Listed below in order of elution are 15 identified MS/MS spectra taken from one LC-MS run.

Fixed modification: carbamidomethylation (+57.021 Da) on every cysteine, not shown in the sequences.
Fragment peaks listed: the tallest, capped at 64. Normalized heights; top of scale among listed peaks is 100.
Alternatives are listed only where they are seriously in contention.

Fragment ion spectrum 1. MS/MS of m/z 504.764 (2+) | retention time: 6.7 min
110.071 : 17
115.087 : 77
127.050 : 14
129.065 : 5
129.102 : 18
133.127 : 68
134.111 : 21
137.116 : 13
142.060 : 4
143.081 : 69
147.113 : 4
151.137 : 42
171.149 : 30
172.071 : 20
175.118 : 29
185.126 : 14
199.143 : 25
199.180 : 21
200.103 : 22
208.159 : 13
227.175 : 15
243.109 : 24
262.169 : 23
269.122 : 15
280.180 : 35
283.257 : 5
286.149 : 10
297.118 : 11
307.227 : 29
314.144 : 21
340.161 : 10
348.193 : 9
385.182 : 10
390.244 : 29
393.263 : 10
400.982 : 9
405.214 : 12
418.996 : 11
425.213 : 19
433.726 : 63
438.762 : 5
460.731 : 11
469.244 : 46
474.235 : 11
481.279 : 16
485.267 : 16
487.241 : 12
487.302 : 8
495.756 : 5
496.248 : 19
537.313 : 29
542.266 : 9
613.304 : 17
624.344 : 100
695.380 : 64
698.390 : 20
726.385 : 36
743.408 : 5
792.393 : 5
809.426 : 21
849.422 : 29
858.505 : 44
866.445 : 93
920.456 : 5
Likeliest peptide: AAGNASFSKR 0.99
Modified residues: none
Peaks accounted for: 115.09 a2 | 129.07 internal-AG | 143.08 b2 | 172.07 internal-GN | 175.12 y1 | 200.10 b3 | 243.11 internal-AGN | 286.15 a4 | 297.12 b4-NH3 | 314.14 b4 | 348.19 y6(2+) | 385.18 b5 | 390.24 y3 | 405.21 y7(2+) | 425.21 y8-NH3(2+) | 433.73 y8(2+) | 460.73 y9-NH3(2+) | 469.24 y9(2+) | 495.76 precursor-H2O(2+) | 496.25 precursor-NH3(2+) | 537.31 y4 | 624.34 y5 | 695.38 y6 | 792.39 y7-NH3 | 809.43 y7 | 849.42 y8-NH3 | 866.45 y8 | 920.46 y9-NH3

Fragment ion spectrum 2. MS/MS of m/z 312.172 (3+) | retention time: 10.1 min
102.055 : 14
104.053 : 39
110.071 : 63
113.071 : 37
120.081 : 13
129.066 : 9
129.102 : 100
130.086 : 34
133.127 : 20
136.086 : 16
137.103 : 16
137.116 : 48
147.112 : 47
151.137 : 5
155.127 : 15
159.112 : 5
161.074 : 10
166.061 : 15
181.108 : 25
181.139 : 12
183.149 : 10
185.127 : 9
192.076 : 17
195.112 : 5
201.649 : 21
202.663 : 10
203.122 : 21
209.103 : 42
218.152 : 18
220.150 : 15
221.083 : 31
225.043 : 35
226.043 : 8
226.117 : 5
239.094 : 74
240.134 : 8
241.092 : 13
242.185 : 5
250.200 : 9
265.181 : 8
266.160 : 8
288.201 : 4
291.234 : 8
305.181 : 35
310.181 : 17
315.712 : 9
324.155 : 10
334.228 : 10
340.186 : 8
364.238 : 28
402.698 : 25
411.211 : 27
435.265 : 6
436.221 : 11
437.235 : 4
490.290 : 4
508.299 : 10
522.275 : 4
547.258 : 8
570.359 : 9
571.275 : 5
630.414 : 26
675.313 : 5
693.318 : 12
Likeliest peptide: LKEQMSAK 0.99
Modified residues: none
Peaks accounted for: 102.06 imm E | 104.05 imm M | 129.10 y1-H2O | 130.09 y1-NH3 | 147.11 y1 | 242.19 b2 | 305.18 y3 | 402.70 y7-NH3(2+) | 411.21 y7(2+) | 436.22 y4 | 675.31 y6-H2O | 693.32 y6

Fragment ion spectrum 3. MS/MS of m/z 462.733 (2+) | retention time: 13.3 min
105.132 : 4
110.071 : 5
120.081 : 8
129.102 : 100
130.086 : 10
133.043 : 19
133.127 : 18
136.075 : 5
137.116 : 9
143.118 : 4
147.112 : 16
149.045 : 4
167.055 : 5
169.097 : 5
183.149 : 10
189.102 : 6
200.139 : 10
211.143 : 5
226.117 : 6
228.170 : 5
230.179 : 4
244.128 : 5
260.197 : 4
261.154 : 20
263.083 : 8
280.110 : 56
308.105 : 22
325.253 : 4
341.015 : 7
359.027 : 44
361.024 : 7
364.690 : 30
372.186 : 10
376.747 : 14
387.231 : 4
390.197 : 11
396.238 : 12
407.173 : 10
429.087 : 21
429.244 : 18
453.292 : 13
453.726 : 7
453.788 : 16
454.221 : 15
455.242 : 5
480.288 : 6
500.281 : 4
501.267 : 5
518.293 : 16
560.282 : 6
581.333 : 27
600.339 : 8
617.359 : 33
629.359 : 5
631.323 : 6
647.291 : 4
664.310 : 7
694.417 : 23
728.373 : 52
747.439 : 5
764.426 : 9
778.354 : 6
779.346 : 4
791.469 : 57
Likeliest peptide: CFVKENK 0.99
Modified residues: only the fixed ones
Peaks accounted for: 120.08 imm F | 129.10 y1-H2O | 130.09 y1-NH3 | 133.04 a1 | 147.11 y1 | 244.13 y2-NH3 | 261.15 y2 | 280.11 a2 | 308.11 b2 | 372.19 y3-H2O | 390.20 y3 | 407.17 b3 | 453.73 precursor-H2O(2+) | 454.22 precursor-NH3(2+) | 500.28 y4-H2O | 501.27 y4-NH3 | 518.29 y4 | 600.34 y5-NH3 | 617.36 y5 | 664.31 b5 | 764.43 y6 | 778.35 b6

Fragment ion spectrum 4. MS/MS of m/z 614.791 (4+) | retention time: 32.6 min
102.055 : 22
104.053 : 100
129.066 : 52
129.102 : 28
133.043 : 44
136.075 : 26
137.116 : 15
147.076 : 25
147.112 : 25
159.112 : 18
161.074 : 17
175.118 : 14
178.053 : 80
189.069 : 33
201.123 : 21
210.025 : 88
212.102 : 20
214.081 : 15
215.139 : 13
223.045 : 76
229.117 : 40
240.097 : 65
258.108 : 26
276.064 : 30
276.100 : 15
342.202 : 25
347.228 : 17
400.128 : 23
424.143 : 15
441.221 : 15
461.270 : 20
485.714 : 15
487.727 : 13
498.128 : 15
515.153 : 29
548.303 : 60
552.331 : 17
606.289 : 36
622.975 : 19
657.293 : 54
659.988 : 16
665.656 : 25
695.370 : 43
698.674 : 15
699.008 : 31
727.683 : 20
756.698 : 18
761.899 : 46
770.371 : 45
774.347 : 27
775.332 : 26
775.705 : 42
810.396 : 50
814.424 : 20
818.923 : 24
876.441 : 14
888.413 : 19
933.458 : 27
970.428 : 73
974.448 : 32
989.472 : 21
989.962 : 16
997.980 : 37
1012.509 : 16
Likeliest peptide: MGSSVENDNPGKEVNKLSEHER 0.99
Modified residues: none
Peaks accounted for: 102.06 imm E | 104.05 imm M | 161.07 a2 | 175.12 y1 | 189.07 b2 | 276.10 b3 | 441.22 y3 | 657.29 y5 | 665.66 y17(3+) | 698.67 y18(3+) | 699.01 y18(3+) 13C | 727.68 y19(3+) | 756.70 y20(3+) | 761.90 y13(2+) | 770.37 y6 | 775.71 y21(3+) | 818.92 y14(2+) | 876.44 y15(2+) | 933.46 y16(2+) | 989.47 y17-NH3(2+) | 997.98 y17(2+) | 1012.51 y8
Further peaks fit a co-eluting peptide: EQCDFSNSLK [z=2] - 147.11 y1 | 258.11 b2 | 347.23 y3 | 461.27 y4 | 548.30 y5 | 695.37 y6 | 810.40 y7 | 970.43 y8

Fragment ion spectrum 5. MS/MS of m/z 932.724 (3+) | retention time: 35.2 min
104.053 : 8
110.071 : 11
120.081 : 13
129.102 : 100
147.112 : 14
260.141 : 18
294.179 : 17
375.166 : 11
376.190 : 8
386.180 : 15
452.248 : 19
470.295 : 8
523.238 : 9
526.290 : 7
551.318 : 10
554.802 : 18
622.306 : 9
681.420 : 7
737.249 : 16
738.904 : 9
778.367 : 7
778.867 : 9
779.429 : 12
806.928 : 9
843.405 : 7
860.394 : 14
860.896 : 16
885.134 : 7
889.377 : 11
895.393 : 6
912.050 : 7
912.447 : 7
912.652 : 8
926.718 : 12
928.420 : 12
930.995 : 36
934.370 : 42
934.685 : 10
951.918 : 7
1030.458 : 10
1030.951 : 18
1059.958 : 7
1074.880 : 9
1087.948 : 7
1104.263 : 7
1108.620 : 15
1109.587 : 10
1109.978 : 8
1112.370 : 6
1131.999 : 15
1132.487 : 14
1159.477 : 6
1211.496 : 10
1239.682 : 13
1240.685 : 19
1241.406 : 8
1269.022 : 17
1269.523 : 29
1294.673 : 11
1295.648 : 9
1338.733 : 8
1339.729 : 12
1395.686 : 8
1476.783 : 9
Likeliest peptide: MKDCSN(deam)GCSAECTGEGGSKEVVGTFK 0.99
Modified residues: deamidation on N6
Peaks accounted for: 104.05 imm M | 120.08 imm F | 129.10 y1-H2O | 147.11 y1 | 260.14 b2 | 294.18 y2 | 375.17 b3 | 452.25 y4 | 526.29 y10(2+) | 551.32 y5 | 554.80 y11(2+) | 737.25 b6 | 778.37 y15(2+) | 778.87 y15(2+) 13C | 779.43 y7 | 926.72 precursor-H2O(3+) | 1030.46 y20(2+) | 1030.95 y20(2+) 13C | 1108.62 y11 | 1112.37 b10 | 1211.50 y23(2+) | 1241.41 b11 | 1269.02 y24(2+) | 1269.52 y24(2+) 13C | 1294.67 y13 | 1395.69 y14

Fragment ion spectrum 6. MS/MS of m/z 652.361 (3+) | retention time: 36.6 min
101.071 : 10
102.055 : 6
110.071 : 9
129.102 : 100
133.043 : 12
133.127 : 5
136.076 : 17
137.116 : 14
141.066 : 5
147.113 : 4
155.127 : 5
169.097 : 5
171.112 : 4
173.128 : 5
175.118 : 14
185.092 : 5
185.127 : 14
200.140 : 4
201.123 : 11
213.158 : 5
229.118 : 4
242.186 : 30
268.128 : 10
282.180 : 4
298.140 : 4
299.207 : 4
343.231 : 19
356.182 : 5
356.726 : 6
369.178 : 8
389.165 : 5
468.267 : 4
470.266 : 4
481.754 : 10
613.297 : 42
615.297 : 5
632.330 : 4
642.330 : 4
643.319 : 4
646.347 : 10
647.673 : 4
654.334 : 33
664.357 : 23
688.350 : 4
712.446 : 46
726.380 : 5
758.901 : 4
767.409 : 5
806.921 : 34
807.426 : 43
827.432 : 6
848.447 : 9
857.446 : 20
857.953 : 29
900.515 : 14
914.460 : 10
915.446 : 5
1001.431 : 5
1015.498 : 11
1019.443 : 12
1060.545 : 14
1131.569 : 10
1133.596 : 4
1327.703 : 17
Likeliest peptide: LKTPSTPVACSTPAQLKR 0.90
Modified residues: only the fixed ones
Peaks accounted for: 101.07 imm Q | 133.04 imm C(cam) | 175.12 y1 | 200.14 y3-NH3(2+) | 242.19 b2 | 343.23 b3 | 356.73 y6(2+) | 646.35 precursor-H2O(3+) | 664.36 y12(2+) | 712.45 y6 | 806.92 y15(2+) | 807.43 y15(2+) 13C | 848.45 y16-H2O(2+) | 857.45 y16(2+) | 857.95 y16(2+) 13C | 900.52 y8 | 1060.55 y9 | 1131.57 y10 | 1327.70 y12

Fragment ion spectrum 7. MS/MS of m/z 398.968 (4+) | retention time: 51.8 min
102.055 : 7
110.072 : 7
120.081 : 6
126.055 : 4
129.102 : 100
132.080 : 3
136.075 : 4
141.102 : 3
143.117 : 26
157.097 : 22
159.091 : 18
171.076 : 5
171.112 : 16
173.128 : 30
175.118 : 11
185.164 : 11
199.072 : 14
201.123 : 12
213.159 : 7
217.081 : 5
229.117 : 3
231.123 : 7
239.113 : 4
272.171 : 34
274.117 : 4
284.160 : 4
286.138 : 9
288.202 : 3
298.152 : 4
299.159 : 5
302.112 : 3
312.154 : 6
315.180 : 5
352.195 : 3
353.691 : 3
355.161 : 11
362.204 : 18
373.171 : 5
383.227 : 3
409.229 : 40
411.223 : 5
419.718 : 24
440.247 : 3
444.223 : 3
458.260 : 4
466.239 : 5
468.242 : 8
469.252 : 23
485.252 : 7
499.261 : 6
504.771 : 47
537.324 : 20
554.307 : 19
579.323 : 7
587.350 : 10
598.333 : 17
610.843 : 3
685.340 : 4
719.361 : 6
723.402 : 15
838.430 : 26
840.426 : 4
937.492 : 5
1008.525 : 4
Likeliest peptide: GVESIVAVDWKHPR 0.99
Modified residues: none
Peaks accounted for: 102.06 imm E | 110.07 imm H | 129.10 a2 | 143.12 internal-VA-CO | 157.10 b2 | 159.09 imm W | 171.11 internal-VA | 173.13 internal-SI-CO | 175.12 y1 | 185.16 internal-IV-CO | 199.07 internal-ES-H2O | 201.12 internal-SI | 213.16 internal-IV | 217.08 internal-ES | 229.12 internal-VE | 272.17 y2 | 274.12 internal-DW-CO | 286.14 b3 | 302.11 internal-DW | 315.18 internal-WK | 353.69 y5-NH3(2+) | 355.16 b4-H2O | 362.20 y5(2+) | 373.17 b4 | 409.23 y3 | 419.72 y6(2+) | 468.24 b5-H2O | 469.25 y7(2+) | 504.77 y8(2+) | 537.32 y4 | 554.31 y9(2+) | 610.84 y10(2+) | 723.40 y5 | 838.43 y6 | 937.49 y7 | 1008.53 y8

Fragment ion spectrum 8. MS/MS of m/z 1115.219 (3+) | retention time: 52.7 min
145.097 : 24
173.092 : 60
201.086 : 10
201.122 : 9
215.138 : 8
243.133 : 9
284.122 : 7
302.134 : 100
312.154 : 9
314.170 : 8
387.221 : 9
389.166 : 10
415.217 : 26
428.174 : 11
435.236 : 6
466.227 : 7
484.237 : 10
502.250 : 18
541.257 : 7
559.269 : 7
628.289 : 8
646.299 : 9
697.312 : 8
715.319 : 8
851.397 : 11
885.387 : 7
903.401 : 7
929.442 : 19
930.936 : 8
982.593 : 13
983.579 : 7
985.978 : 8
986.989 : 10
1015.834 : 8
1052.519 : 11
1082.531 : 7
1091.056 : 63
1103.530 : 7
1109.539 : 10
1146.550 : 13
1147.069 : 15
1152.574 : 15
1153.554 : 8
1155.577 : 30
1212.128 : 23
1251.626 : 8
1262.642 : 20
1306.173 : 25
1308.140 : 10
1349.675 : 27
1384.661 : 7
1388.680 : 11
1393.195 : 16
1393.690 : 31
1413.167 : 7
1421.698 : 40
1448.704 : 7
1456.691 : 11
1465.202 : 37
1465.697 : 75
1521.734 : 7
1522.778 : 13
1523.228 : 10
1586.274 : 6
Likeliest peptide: TAELSGSSSTLEPIISSSAHHVTTVNSTNCKK 0.99
Modified residues: only the fixed ones
Peaks accounted for: 145.10 a2 | 173.09 b2 | 201.09 internal-AE | 201.12 internal-LS | 215.14 internal-TL | 243.13 internal-EL | 284.12 b3-H2O | 302.13 b3 | 314.17 internal-AEL | 387.22 a4 | 415.22 b4 | 435.24 y3 | 484.24 b5-H2O | 502.25 b5 | 541.26 b6-H2O | 559.27 b6 | 628.29 b7-H2O | 646.30 b7 | 715.32 b8-H2O | 851.40 y7 | 903.40 b10-H2O | 929.44 y17(2+) | 985.98 y18(2+) | 1082.53 y20-NH3(2+) | 1091.06 y20(2+) | 1109.54 precursor-NH3(3+) | 1147.07 b23(2+) | 1152.57 y10 | 1155.58 y21(2+) | 1212.13 y22(2+) | 1251.63 y11 | 1262.64 y23(2+) | 1306.17 y24(2+) | 1349.68 y25(2+) | 1384.66 y26-NH3(2+) | 1388.68 y12 | 1393.20 y26(2+) | 1393.69 y26(2+) 13C | 1413.17 y27-NH3(2+) | 1421.70 y27(2+) | 1456.69 y28-NH3(2+) | 1465.20 y28(2+) | 1465.70 y28(2+) 13C | 1521.73 y29(2+) | 1586.27 y30(2+)

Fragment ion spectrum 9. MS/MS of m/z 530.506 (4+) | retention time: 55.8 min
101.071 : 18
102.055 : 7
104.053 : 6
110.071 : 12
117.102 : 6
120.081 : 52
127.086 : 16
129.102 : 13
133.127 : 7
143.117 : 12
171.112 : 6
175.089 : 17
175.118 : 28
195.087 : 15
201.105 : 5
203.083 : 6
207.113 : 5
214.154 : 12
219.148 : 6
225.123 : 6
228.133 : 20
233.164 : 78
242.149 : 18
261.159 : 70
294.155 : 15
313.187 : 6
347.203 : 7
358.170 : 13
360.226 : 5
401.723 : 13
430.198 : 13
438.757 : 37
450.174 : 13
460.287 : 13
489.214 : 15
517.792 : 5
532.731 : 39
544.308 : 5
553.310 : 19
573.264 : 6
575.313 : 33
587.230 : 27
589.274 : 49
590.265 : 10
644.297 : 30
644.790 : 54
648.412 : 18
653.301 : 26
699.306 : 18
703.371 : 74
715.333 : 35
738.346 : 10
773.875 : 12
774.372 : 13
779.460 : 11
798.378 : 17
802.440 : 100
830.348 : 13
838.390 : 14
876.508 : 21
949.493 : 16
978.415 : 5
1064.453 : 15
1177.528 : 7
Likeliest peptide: IQAMEAAVQLSFDKHCDR 0.99
Modified residues: only the fixed ones
Peaks accounted for: 101.07 imm Q | 102.06 imm E | 104.05 imm M | 110.07 imm H | 120.08 imm F | 143.12 internal-AV-CO | 171.11 internal-AV | 175.09 internal-AM-CO | 175.12 y1 | 203.08 internal-AM | 214.15 a2 | 225.12 b2-NH3 | 228.13 internal-VQ | 242.15 b2 | 313.19 b3 | 358.17 y5(2+) | 450.17 y3 | 489.21 y7(2+) | 532.73 y8(2+) | 573.26 b5 | 587.23 y4 | 589.27 y9(2+) | 644.30 b6 | 644.79 y10-NH3(2+) | 653.30 y10(2+) | 715.33 b7 | 738.35 y12(2+) | 773.88 y13(2+) | 774.37 y13(2+) 13C | 830.35 y6 | 838.39 y14(2+) | 1064.45 y8 | 1177.53 y9

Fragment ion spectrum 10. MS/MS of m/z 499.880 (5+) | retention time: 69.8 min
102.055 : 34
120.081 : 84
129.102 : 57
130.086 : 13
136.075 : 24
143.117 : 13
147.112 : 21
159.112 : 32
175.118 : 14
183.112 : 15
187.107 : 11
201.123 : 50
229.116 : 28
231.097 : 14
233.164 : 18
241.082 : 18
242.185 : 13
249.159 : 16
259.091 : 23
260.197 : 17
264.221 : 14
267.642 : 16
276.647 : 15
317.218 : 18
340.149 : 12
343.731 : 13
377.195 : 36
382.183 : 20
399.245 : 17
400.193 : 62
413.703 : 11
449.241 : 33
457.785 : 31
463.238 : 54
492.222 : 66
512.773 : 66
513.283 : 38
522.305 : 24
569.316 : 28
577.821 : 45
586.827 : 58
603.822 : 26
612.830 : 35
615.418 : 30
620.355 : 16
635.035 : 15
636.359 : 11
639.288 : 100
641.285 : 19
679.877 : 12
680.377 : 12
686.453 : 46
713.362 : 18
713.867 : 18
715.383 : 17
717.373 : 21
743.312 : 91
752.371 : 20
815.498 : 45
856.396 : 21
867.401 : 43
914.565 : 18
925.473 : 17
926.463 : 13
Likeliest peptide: LKESSHSGVVLSVEEVEAGLKGLK 0.99
Modified residues: none
Peaks accounted for: 102.06 imm E | 129.10 y1-H2O | 130.09 y1-NH3 | 147.11 y1 | 159.11 y3(2+) | 242.19 b2 | 260.20 y2 | 317.22 y3 | 343.73 y7(2+) | 399.25 y8-H2O(2+) | 413.70 b8(2+) | 457.79 y9(2+) | 463.24 b9(2+) | 512.77 b10(2+) | 522.31 y10(2+) | 569.32 b11(2+) | 577.82 y11-H2O(2+) | 586.83 y11(2+) | 603.82 b12-H2O(2+) | 612.83 b12(2+) | 615.42 y6 | 636.36 y12(2+) | 679.88 y13(2+) | 680.38 y13(2+) 13C | 686.45 y7 | 815.50 y8 | 914.57 y9 | 925.47 b9
Further peaks fit a co-eluting peptide: ERNPMDIFDMAR [z=3] - 175.12 y1 | 377.20 y3 | 400.19 b3 | 492.22 y4 | 639.29 y5 | 743.31 b6 | 752.37 y6 | 856.40 b7 | 867.40 y7

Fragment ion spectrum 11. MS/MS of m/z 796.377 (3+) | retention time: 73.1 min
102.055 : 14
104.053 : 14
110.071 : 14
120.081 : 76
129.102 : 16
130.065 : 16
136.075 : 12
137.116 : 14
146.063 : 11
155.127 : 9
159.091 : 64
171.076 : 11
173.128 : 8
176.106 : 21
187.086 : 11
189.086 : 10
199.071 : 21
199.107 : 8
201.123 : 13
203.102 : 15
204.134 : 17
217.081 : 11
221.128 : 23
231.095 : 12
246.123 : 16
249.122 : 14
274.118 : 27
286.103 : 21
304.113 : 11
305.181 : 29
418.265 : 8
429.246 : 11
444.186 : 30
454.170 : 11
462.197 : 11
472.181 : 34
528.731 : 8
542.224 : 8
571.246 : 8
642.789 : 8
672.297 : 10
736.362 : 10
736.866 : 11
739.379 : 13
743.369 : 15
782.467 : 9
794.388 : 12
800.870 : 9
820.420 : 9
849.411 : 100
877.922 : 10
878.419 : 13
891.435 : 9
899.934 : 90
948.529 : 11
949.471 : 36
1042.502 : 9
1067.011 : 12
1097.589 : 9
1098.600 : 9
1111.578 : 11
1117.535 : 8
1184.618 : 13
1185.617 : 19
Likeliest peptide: ESSWVTPESCLYKESWLTGK 0.99
Modified residues: only the fixed ones
Peaks accounted for: 102.06 a1 | 129.10 y1-H2O | 136.08 imm Y | 159.09 imm W | 189.09 a2 | 199.07 b2-H2O | 199.11 internal-TP | 201.12 y4-NH3(2+) | 204.13 y2 | 217.08 b2 | 246.12 internal-SW-CO | 274.12 internal-SW | 286.10 b3-H2O | 304.11 b3 | 305.18 y3 | 418.27 y4 | 472.18 b4-H2O | 571.25 b5-H2O | 672.30 b6-H2O | 736.36 y12(2+) | 736.87 y12(2+) 13C | 820.42 y7 | 849.41 y14(2+) | 899.93 y15(2+) | 949.47 y16(2+) | 1042.50 y17(2+) | 1111.58 y9

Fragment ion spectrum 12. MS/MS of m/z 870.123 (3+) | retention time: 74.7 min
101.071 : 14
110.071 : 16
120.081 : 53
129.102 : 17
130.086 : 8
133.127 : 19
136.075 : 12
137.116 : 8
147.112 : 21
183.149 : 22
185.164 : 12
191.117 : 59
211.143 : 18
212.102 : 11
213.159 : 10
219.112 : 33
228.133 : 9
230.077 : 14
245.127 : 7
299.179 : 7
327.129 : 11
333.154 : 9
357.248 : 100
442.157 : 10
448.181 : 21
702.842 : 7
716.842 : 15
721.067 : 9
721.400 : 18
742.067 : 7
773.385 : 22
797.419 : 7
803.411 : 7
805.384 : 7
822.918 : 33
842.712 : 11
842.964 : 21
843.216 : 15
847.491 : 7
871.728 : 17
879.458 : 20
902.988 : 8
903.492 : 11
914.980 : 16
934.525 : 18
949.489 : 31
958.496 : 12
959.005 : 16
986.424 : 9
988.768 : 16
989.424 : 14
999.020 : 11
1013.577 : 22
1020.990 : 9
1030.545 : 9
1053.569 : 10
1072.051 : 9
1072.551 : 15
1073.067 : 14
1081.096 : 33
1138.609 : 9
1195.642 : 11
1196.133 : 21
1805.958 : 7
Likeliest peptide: AFNDPFIQKEKENLSYDLVPLK 0.90
Modified residues: none
Peaks accounted for: 101.07 imm Q | 120.08 imm F | 129.10 y1-H2O | 130.09 y1-NH3 | 136.08 imm Y | 147.11 y1 | 191.12 a2 | 219.11 b2 | 327.13 internal-NDP | 333.15 b3 | 357.25 y3 | 448.18 b4 | 797.42 y20(3+) | 805.38 b7 | 847.49 y7 | 934.53 y8 | 1081.10 y18(2+) | 1138.61 y19(2+)

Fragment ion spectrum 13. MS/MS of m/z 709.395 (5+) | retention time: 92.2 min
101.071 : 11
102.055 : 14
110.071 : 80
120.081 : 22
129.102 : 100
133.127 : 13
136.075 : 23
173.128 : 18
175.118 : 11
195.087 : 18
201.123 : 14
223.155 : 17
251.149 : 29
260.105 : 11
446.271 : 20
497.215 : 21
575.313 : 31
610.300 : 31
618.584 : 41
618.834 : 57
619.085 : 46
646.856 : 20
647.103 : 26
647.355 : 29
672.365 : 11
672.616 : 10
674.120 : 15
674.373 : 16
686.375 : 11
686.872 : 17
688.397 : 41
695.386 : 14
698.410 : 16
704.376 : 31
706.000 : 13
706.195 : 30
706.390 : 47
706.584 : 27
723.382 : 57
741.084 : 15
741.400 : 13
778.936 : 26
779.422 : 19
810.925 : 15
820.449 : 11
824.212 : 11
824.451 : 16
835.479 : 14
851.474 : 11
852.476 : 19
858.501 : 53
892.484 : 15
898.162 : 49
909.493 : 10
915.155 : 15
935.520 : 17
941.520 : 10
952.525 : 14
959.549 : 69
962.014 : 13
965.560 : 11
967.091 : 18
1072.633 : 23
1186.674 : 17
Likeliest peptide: HLMDLLKPELVRPATTLYQHNLTGILETAVR 0.90
Modified residues: none
Peaks accounted for: 101.07 imm Q | 102.06 imm E | 110.07 imm H | 136.08 imm Y | 175.12 y1 | 223.16 a2 | 251.15 b2 | 446.27 y4 | 497.22 b4 | 575.31 y5 | 610.30 b5 | 688.40 y6 | 695.39 a6 | 723.38 b6 | 824.45 b21(3+) | 851.47 b7 | 858.50 y8 | 898.16 y24(3+) | 952.53 b25(3+) | 959.55 y9 | 1072.63 y10 | 1186.67 y11

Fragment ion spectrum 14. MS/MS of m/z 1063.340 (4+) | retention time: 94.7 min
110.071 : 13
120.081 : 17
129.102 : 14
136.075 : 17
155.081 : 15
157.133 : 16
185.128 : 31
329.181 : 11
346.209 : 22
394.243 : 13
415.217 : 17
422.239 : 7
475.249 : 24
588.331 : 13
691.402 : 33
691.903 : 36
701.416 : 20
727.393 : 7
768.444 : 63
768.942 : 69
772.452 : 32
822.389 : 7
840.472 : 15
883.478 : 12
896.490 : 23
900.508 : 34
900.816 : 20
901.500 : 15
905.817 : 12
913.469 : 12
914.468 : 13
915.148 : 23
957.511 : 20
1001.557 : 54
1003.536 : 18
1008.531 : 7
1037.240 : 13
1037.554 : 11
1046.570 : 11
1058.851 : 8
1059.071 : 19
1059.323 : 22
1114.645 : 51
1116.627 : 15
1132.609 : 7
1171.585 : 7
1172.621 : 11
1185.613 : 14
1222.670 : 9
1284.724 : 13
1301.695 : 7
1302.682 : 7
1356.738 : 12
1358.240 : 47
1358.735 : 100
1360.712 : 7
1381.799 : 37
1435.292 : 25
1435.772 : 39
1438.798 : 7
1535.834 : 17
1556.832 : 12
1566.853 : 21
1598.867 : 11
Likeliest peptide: LAETLAQIYLGKPSRPPHLLLECNPGPGILTQALLEAGAK 0.90
Modified residues: only the fixed ones
Peaks accounted for: 110.07 imm H | 129.10 y1-H2O | 136.08 imm Y | 155.08 internal-PG | 157.13 a2 | 185.13 b2 | 329.18 y4-NH3 | 346.21 y4 | 415.22 b4 | 422.24 internal-PGPGI | 475.25 y5 | 588.33 y6 | 691.40 y14(2+) | 691.90 y14(2+) 13C | 701.42 y7 | 727.39 b7 | 768.44 y16(2+) | 768.94 y16(2+) 13C | 772.45 y8 | 840.47 b8 | 883.48 y9-NH3 | 900.51 y9 | 905.82 b24(3+) | 1001.56 y10 | 1003.54 b9 | 1008.53 b28(3+) | 1059.07 precursor-NH3(4+) | 1059.32 precursor-NH3(4+) 13C | 1114.65 y11 | 1116.63 b10 | 1284.72 b12-NH3 | 1358.24 b24(2+) | 1358.74 b24(2+) 13C | 1381.80 y14 | 1438.80 y15

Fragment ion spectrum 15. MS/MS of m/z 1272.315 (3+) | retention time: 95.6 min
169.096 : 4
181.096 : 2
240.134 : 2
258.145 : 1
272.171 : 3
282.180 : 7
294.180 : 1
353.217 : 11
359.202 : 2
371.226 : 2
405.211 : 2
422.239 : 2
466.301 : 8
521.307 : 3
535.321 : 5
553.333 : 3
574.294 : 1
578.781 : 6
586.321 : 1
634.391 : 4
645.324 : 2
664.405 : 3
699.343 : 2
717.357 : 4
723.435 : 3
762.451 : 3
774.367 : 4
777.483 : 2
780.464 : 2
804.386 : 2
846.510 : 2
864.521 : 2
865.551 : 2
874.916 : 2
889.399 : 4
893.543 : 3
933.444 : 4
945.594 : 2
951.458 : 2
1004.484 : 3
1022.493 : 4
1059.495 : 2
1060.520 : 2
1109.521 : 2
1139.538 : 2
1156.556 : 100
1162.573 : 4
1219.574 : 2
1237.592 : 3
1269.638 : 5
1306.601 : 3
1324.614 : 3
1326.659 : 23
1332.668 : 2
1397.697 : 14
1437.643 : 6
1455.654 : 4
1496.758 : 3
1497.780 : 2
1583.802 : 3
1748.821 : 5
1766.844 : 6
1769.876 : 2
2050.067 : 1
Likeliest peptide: ASVLSQMSFASQSMPTIPALALSVAGIPGLDEANTSPR 0.99
Modified residues: none
Peaks accounted for: 169.10 internal-PA | 240.13 b3-H2O | 258.15 b3 | 272.17 y2 | 282.18 internal-IPA | 353.22 b4-H2O | 359.20 y3 | 371.23 b4 | 466.30 internal-PALAL | 553.33 internal-PALALS | 574.29 y5 | 578.78 y11(2+) | 586.32 b6 | 645.32 y6 | 699.34 y14(2+) | 717.36 b7 | 774.37 y7 | 804.39 b8 | 889.40 y8 | 933.44 b9-H2O | 951.46 b9 | 1004.48 b10-H2O | 1022.49 b10 | 1059.50 y10 | 1109.52 b11 | 1139.54 y11-NH3 | 1156.56 y11 | 1219.57 b12-H2O | 1237.59 b12 | 1269.64 y12 | 1306.60 b13-H2O | 1324.61 b13 | 1326.66 y13 | 1397.70 y14 | 1437.64 b14-H2O | 1455.65 b14 | 1496.76 y15 | 1497.78 y30-NH3(2+) | 1583.80 y16 | 1748.82 b17-H2O | 1766.84 b17

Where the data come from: The sample material stems from Homo sapiens. Sample conditions: extract: whole proteome; method: triplex SILAC (light/medium/heavy), basic reversed-phase fractionation, Q Exactive; silac mix: light lenalidomide 1 uM, medium lenalidomide 10 uM, heavy DMSO; fraction: 12. Digestion was done with trypsin. The peptide ions were fragmented by HCD.